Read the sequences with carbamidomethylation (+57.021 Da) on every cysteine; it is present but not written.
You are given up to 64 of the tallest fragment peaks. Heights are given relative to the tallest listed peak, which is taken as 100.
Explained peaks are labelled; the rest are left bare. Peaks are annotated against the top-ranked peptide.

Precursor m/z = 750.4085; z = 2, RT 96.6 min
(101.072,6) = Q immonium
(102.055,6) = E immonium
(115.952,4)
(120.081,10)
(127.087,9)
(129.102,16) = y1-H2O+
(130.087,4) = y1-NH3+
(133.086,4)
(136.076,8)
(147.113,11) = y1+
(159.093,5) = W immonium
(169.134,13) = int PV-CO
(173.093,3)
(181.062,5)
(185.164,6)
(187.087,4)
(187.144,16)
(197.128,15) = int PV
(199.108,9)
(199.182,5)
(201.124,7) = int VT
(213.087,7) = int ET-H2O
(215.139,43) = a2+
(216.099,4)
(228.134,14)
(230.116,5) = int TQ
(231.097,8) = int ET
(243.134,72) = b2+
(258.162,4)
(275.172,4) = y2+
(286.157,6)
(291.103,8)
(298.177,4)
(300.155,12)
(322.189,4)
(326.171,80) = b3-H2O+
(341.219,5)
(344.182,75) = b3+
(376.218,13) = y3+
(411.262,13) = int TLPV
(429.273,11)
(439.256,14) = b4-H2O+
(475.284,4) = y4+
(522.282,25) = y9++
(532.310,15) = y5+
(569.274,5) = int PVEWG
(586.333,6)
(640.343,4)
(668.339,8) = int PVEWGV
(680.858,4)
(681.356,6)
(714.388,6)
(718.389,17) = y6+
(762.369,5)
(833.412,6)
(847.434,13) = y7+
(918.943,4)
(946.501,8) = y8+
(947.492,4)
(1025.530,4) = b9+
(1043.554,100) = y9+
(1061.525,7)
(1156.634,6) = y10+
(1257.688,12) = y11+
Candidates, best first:
1) IETLPVEWGVTQK, 0.99
Mods: none | Formula: C69H110N16O21 | Calculated monoisotopic mass: 1498.8031 Da | Explained intensity: 75% | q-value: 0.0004 | Measured neutral mass: 1498.802 Da | Order not shown by the fragments: I1-E2

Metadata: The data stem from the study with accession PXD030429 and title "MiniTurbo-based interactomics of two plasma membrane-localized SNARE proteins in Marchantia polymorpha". The biological material was derived from Marchantia polymorpha. Enzymatic digestion was performed using trypsin. Note that the data were acquired on Q Exactive with HCD fragmentation.